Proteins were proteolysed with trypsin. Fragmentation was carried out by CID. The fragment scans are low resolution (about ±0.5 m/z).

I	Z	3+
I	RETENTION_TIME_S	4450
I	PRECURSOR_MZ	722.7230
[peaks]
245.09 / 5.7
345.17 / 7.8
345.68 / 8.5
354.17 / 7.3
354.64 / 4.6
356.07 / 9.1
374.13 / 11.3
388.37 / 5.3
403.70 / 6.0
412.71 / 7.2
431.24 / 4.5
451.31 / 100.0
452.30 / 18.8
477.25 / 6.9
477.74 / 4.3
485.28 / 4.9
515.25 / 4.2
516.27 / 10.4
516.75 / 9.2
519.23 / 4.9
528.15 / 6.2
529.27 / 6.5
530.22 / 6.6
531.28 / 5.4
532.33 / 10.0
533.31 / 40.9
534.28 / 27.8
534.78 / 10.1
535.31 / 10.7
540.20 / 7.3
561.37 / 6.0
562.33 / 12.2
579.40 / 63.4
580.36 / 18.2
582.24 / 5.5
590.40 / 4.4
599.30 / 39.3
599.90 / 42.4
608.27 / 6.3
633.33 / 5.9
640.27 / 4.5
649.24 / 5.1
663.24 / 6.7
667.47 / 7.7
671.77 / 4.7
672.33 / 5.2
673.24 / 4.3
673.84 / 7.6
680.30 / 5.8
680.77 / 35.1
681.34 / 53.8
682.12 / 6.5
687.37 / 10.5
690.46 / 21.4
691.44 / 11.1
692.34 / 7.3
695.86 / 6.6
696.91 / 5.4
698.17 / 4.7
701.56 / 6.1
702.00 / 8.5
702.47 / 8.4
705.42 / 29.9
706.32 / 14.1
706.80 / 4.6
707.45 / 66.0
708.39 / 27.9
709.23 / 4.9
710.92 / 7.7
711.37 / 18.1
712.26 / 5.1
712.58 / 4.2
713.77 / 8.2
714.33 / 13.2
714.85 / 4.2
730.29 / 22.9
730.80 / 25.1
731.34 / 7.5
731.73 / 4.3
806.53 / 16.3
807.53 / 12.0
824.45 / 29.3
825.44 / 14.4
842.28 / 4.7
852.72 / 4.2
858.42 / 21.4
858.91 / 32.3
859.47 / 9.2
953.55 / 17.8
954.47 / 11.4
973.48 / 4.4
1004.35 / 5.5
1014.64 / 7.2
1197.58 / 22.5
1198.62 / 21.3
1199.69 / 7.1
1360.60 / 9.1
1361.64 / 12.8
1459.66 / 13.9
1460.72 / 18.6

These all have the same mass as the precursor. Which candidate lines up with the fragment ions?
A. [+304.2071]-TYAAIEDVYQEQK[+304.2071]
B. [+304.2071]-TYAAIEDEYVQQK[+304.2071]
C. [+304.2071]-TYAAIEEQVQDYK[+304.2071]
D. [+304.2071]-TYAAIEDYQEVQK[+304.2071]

(B)
Matched b and y fragment ions: 9 for A, 15 for B, 6 for C and 8 for D.

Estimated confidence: confident
Annotated peaks: 354.17: y3++; 451.31: y1; 452.30: y1 13C; 477.25: b6++; 485.28: y5++; 534.78: b7++; 561.37: y2-H2O; 562.33: y2-NH3; 579.40: y2; 580.36: y2 13C; 599.30: b8++; 640.27: b3; 680.77: b9++; 690.46: y3-NH3; 691.44: y3-NH3 13C; 707.45: y3; 708.39: y3 13C; 711.37: b4; 712.26: b4 13C; 730.80: b10++; 806.53: y4; 824.45: b5; 825.44: b5 13C; 858.91: b12++; 953.55: b6; 954.47: b6 13C; 1197.58: b8; 1198.62: b8 13C; 1360.60: b9; 1459.66: b10